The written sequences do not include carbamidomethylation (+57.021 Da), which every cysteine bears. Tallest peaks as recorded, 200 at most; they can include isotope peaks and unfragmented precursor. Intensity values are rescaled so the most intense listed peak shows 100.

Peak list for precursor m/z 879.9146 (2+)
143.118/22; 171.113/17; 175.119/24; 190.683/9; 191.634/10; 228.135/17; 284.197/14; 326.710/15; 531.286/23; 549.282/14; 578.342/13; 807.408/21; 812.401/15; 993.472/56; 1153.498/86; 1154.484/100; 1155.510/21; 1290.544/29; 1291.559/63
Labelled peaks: 175.119 y1 +R, 531.286 y4 +NLE, 807.408 y6 +FE, 993.472 y8 +GE, 1153.498 y9 +C, 1290.544 y10 +H, 171.113 b2 +GI, 284.197 b3 +L, 143.118 a2, 228.135 LN internal
Ranking:
* GILNAHCGEFENLER: 0.99
Mods: only the fixed ones; Error: -0.5 ppm; Backbone bonds with an ion: 8 of 14; Protein match: Valine--tRNA ligase (valS, P56000); Taxon: Helicobacter pylori; Observed mass: 1757.815 Da; Stretches of unproven order: G1-I2, N4-A5, G8-E9, F10-E11, N12-E14

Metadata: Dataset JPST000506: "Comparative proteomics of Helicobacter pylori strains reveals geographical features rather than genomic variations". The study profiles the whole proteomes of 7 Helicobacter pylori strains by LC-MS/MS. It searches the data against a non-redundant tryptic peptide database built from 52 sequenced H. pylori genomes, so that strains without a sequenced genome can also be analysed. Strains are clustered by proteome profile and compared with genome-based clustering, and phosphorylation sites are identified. Experimental condition: organism: Helicobacter pylori. Digestion was done with trypsin.